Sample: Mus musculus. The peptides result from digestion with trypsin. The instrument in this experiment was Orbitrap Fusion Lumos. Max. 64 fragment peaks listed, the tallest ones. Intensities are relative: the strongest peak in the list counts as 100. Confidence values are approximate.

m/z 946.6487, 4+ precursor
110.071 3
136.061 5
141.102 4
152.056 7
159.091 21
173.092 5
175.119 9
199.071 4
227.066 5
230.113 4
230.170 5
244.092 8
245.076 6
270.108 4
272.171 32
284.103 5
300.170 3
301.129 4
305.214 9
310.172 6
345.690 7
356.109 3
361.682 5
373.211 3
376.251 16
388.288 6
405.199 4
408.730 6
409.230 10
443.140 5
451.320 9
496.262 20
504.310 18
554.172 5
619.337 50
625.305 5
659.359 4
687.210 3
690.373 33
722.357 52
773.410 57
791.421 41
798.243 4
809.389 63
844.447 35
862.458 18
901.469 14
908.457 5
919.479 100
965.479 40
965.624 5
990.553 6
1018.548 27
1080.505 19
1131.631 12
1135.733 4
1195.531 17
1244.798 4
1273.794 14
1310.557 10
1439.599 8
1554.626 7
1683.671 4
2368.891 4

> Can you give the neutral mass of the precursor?
3782.566 Da, obtained as 4 × (m/z − 1.00728).

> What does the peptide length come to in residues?
Residues: 31.

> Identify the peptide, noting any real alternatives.
[+304.2071]-AQDATAGVLWNEEDT[+79.9663]DEDEDDDGVSPESHPR
Conf.: almost certain

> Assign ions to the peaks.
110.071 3 imm H
136.061 5 unassigned
141.102 4 unassigned
152.056 7 unassigned
159.091 21 imm W
173.092 5 AT internal
175.119 9 y1
199.071 4 unassigned
227.066 5 ED-H2O internal
230.113 4 TAG internal
230.170 5 unassigned
244.092 8 QD internal
245.076 6 ED internal
270.108 4 unassigned
272.171 32 y2
284.103 5 unassigned
300.170 3 LW internal
301.129 4 WN internal
305.214 9 cleaved tag
310.172 6 unassigned
345.690 7 unassigned
356.109 3 unassigned
361.682 5 y6^2+
373.211 3 unassigned
376.251 16 b1
388.288 6 unassigned
405.199 4 y7^2+
408.730 6 unassigned
409.230 10 y3
443.140 5 unassigned
451.320 9 unassigned
496.262 20 y4
504.310 18 b2
554.172 5 unassigned
619.337 50 b3
625.305 5 y5
659.359 4 unassigned
687.210 3 unassigned
690.373 33 b4
722.357 52 y6
773.410 57 b5-H2O
791.421 41 b5
798.243 4 unassigned
809.389 63 y7
844.447 35 b6-H2O
862.458 18 b6
901.469 14 b7-H2O
908.457 5 y8
919.479 100 b7
965.479 40 y9
965.624 5 unassigned
990.553 6 a8
1018.548 27 b8
1080.505 19 y10
1131.631 12 b9
1135.733 4 unassigned
1195.531 17 y11
1244.798 4 unassigned
1273.794 14 unassigned
1310.557 10 y12
1439.599 8 y13
1554.626 7 y14
1683.671 4 y15
2368.891 4 y21-H3PO4

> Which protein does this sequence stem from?
28S rRNA (cytosine-C(5))-methyltransferase (Nop2, Q922K7), residues 155 to 185.

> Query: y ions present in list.
y1, y2, y3, y4, y5, y6, y7, y8, y9, y10, y11, y12, y13, y14 and y15.

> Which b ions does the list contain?
b1, b2, b3, b4, b5, b6, b7, b8 and b9.

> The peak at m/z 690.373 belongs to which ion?
m/z 690.373 corresponds to b4, i.e. the first 4 residues (AQDA), charge 1+.